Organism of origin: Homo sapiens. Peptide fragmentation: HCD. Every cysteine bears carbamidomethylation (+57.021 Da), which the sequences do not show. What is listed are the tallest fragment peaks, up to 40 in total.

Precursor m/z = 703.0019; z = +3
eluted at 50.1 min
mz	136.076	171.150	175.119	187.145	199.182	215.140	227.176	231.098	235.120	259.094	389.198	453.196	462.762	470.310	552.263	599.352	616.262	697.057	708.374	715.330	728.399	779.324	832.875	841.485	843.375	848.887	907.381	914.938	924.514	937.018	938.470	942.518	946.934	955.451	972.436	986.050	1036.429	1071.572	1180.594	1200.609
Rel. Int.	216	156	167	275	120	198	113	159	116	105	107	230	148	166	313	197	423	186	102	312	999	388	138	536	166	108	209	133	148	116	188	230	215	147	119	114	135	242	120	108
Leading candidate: RTLVEEITEEQYYMM[Oxidation]R
Probability: 0.65
Other candidates: RTLVEEITEEQYYM[Oxidation]MR, 0.35
Same sequence; the site is what is uncertain.
Measured neutral mass: 2105.984 Da
Explained peaks (best match):
175.12,y1
453.20,y3
616.26,y4
779.32,y5
907.38,y6
1036.43,y7
470.31,b4
599.35,b5
728.40,b6
841.49,b7
942.52,b8
1071.57,b9
1200.61,b10
389.20,y3-64
552.26,y4-64
715.33,y5-64
924.51,b8-18
462.76,b8-18^2+
187.15,internal-TL-28
215.14,internal-TL
231.10,internal-TE
259.09,internal-EE
136.08,Y immonium